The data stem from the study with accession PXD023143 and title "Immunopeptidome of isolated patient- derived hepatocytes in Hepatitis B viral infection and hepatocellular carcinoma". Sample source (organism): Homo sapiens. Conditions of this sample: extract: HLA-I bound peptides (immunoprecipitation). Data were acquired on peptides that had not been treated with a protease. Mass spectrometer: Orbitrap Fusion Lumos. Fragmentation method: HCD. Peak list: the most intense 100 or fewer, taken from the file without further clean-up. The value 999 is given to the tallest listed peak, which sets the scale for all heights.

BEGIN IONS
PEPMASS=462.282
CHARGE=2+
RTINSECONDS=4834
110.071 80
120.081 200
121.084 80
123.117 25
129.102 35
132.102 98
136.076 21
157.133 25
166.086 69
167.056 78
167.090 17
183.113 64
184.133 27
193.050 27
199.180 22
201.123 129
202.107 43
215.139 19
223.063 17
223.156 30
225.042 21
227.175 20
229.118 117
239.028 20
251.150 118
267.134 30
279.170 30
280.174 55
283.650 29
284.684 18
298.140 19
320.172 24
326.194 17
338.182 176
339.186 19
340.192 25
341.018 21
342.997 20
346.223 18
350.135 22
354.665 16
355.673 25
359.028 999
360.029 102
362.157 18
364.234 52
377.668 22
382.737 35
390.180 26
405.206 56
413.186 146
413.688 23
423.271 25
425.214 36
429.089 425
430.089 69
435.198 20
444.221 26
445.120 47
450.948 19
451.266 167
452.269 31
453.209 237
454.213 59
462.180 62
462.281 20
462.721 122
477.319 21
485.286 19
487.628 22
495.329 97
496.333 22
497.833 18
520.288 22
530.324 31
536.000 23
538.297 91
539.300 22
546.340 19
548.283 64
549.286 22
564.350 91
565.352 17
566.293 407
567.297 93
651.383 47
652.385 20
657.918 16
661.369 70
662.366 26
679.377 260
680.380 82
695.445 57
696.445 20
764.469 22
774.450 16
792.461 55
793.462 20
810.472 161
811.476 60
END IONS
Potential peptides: {"IDSIHLLL": "75%", "LDLSHLLL": "20%"}
Fragment ions under the best match:
132.10,y1
495.33,y4
695.45,y6
810.47,y7
229.12,b2
566.29,b5
283.65,b5^2+
679.38,b6
340.19,b6^2+
792.46,b7
227.18,y2-H2O
477.32,y4-H2O
298.14,b3-H2O
548.28,b5-H2O
661.37,b6-H2O
774.45,b7-H2O
201.12,a2
538.30,a5
651.38,a6
764.47,a7
462.28,parent^2+
320.17,int(SIH-H2O)
338.18,int(SIH)
364.23,int(IHL)
451.27,int(SIHL)
453.21,int(DSIH)
110.07,imm(H)
339.19,int(SIH) isotope
452.27,int(SIHL) isotope
454.21,int(DSIH) isotope
496.33,y4 isotope
539.30,a5 isotope
549.29,b5-H2O isotope
567.30,b5 isotope
652.39,a6 isotope
662.37,b6-H2O isotope
680.38,b6 isotope
696.45,y6 isotope
793.46,b7 isotope
811.48,y7 isotope